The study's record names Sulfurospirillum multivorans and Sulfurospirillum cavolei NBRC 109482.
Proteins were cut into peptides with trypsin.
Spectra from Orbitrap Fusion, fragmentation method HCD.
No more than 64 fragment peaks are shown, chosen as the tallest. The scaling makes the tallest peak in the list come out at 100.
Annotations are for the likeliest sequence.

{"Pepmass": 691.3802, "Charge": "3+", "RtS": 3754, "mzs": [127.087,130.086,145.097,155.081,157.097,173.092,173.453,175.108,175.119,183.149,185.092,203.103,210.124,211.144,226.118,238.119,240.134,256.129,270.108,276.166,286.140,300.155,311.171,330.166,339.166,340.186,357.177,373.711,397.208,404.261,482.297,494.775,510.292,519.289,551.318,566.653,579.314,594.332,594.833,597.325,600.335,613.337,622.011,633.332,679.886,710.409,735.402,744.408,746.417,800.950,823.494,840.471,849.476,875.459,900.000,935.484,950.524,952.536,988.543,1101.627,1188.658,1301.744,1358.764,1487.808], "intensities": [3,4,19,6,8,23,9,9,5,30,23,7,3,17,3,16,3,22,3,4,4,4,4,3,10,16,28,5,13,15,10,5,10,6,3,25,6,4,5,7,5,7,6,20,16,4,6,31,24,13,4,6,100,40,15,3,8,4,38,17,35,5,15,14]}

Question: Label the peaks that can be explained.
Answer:
175.119  y1
276.166  y2
404.261  y3
519.289  y4
633.332  y5
746.417  y6
373.711  y6++
875.459  y7
988.543  y8
494.775  y8++
1101.627  y9
551.318  y9++
1188.658  y10
594.833  y10++
1301.744  y11
1358.764  y12
679.886  y12++
1487.808  y13
744.408  y13++
800.950  y14++
849.476  y15++
900.000  y16++
600.335  y16+++
950.524  y17++
173.092  b2
735.402  y13-H2O++
840.471  y15-H2O++
155.081  b2-H2O
256.129  b3-H2O
357.177  b4-H2O
145.097  a2
175.108  int(TT-CO)
183.149  int(PI-CO)
185.092  int(TT-H2O)
203.103  int(TT)
211.144  int(PI)
300.155  int(TTP)
340.186  int(PIE)
397.208  int(PIEG)
510.292  int(PIEGL)
597.325  int(PIEGLS)

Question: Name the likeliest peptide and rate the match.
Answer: ATTTPIEGLSLLEINDKTR (confidence 99%)